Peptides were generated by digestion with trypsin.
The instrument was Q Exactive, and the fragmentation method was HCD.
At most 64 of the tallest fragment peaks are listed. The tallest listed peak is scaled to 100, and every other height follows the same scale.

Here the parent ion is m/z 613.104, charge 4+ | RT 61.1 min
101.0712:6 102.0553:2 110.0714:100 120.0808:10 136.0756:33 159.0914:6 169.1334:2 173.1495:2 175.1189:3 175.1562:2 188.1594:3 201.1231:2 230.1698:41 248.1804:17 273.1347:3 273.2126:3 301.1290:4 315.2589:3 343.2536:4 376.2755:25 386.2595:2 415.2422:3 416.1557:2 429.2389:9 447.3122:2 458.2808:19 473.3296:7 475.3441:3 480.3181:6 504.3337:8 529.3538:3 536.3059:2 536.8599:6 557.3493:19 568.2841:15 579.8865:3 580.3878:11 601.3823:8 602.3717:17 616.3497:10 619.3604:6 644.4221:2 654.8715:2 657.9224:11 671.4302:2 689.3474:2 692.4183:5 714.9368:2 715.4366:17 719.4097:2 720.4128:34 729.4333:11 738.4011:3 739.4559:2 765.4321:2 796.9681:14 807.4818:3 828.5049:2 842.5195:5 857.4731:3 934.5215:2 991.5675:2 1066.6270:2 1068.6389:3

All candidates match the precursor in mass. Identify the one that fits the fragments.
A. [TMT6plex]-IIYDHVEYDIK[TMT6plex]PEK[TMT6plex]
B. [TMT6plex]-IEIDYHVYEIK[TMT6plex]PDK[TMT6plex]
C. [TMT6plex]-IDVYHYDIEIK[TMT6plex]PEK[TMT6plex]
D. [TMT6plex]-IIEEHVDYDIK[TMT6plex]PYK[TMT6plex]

C, i.e. [TMT6plex]-IDVYHYDIEIK[TMT6plex]PEK[TMT6plex]. Totals of matched b and y ions: 6 for A, 2 for B, 16 for C and 2 for D.

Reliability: high
Fragment matches: 376.2755 y1 | 602.3717 y3 | 480.3181 y4^2 | 536.8599 y5^2 | 601.3823 y6^2 | 657.9224 y7^2 | 715.4366 y8^2 | 796.9681 y9^2 | 343.2536 b1 | 458.2808 b2 | 557.3493 b3 | 720.4128 b4 | 857.4731 b5 | 429.2389 b5^2 | 568.2841 b7^2 | 689.3474 b9^2 | 315.2589 a1 | 529.3538 a3 | 692.4183 a4 | 273.1347 internal YH-CO | 301.1290 internal YH | 416.1557 internal HYD | 102.0553 imm E | 110.0714 imm H | 136.0756 imm Y | 230.1698 whole tag